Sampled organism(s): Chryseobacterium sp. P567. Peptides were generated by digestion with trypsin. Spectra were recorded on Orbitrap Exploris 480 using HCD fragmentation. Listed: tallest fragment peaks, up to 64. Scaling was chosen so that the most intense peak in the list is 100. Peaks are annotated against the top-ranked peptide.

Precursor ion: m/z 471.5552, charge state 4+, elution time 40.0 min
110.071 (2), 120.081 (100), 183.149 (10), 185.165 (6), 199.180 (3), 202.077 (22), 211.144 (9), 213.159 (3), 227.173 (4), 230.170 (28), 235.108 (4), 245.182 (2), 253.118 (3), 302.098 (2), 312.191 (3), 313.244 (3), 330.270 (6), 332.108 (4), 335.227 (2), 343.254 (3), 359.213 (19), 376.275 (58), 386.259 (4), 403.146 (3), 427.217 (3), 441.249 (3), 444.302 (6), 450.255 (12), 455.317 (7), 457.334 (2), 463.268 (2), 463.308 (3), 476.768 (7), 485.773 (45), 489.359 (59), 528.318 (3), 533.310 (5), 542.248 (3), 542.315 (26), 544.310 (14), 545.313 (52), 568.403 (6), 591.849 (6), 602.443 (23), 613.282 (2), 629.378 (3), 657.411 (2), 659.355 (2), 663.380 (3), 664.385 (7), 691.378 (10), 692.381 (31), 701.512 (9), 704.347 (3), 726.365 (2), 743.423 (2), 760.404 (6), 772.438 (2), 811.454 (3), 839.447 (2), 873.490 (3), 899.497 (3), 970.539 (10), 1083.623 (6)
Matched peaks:
- 183.149: internal-PL-CO
- 185.165: internal-LV-CO
- 199.180: internal-IL-CO
- 211.144: internal-PL
- 213.159: internal-LV
- 227.173: internal-IL
- 230.170: whole tag
- 245.182: y2²⁺
- 302.098: internal-DDA
- 312.191: internal-PLT
- 330.270: a1
- 332.108: internal-TDD
- 335.227: b4²⁺
- 376.275: y1
- 403.146: internal-TDDA
- 427.217: internal-PLTD
- 441.249: b6-H2O²⁺
- 450.255: b6²⁺
- 455.317: b2
- 457.334: y6²⁺
- 476.768: b7-H2O²⁺
- 485.773: b7²⁺
- 489.359: y2
- 533.310: b8-H2O²⁺
- 542.248: internal-PLTDD
- 542.315: b8²⁺
- 568.403: b3
- 591.849: b9²⁺
- 602.443: y3
- 613.282: internal-PLTDDA
- 701.512: y4
- 899.497: b6
- 970.539: b7
- 1083.623: b8
Peptide candidates:
1. K(tmt)PLTDDALVVILK(tmt) - highly likely, 90%
2. (tmt)-KPLTDDALVVILK(tmt) - less likely, 10%
These differ only in where the modification sits.
Modified residues: a TMT 6/10/11-plex tag on K1 and a TMT 6/10/11-plex tag on K13 | Theoretical neutral mass: 1882.1909 Da | Intensity explained: 54% | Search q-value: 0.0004 | Measured neutral mass: 1882.192 Da | Order not shown by the fragments: K1-P2